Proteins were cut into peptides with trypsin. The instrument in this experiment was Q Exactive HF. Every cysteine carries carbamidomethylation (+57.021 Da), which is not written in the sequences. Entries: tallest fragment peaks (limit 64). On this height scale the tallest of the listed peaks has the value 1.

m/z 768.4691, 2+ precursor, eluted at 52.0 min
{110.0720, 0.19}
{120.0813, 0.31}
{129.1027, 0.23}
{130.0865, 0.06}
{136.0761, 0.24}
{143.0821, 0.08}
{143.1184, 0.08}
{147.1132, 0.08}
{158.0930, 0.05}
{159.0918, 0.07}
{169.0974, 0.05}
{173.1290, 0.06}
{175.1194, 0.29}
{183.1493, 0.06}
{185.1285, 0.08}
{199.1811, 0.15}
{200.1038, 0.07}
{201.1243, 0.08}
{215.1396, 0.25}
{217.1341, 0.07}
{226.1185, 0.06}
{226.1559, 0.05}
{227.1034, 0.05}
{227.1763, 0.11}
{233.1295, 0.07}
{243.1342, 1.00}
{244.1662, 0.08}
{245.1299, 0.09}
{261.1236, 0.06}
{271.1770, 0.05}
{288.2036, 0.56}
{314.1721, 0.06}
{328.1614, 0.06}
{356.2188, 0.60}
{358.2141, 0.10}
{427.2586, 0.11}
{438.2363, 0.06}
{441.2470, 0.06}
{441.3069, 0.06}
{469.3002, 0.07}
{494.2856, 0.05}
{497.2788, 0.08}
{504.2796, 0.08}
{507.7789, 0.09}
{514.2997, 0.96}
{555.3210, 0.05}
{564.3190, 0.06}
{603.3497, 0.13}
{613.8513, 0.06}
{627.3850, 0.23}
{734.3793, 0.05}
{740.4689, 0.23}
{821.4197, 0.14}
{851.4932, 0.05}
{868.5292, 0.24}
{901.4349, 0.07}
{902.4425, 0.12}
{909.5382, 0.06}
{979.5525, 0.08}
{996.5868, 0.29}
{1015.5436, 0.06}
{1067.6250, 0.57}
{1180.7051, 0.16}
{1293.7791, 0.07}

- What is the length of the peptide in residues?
  Number of residues: 13.

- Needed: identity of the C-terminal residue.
  Arginine (R)

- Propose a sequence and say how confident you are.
  LELIAQQLIPEIR, near certain

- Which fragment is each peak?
  y1-NH3 158.0930, y1 175.1194, internal IA 185.1285, internal LI-CO 199.1811, internal AQ 200.1038, a2 215.1396, internal PE 227.1034, internal LI 227.1763, b2 243.1342, y2-NH3 271.1770, y2 288.2036, internal AQQ 328.1614, b3 356.2188, internal ELIA 427.2586, internal IAQQ 441.2470, a4 441.3069, b4 469.3002, y4 514.2997, y5 627.3850, y6 740.4689, y7-NH3 851.4932, y7 868.5292, b8 909.5382, y8-NH3 979.5525, y8 996.5868, y9 1067.6250, y10 1180.7051